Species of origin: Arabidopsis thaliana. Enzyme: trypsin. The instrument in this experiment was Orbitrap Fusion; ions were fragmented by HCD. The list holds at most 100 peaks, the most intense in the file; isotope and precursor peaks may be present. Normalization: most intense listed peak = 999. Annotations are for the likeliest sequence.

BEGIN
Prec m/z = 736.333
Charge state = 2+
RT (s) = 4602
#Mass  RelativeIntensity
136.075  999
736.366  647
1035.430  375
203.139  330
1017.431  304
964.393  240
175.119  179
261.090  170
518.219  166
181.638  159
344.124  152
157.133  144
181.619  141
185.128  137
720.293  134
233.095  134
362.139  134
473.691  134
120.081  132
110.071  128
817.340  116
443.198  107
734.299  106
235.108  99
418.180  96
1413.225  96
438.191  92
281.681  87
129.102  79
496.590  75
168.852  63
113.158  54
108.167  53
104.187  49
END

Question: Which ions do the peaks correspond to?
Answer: 203.139 y2, 261.090 b2, 362.139 b3, 734.299 b7, 964.393 b9, 1035.430 b10, 185.128 y2-H2O, 344.124 b3-H2O, 443.198 b4-H2O, 817.340 b8-H2O, 1017.431 b10-H2O, 233.095 a2, 235.108 AY internal, 136.075 Y immonium

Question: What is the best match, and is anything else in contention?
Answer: METVGSETEAYAIA (prob. 0.99)

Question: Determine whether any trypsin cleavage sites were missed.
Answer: No site was missed.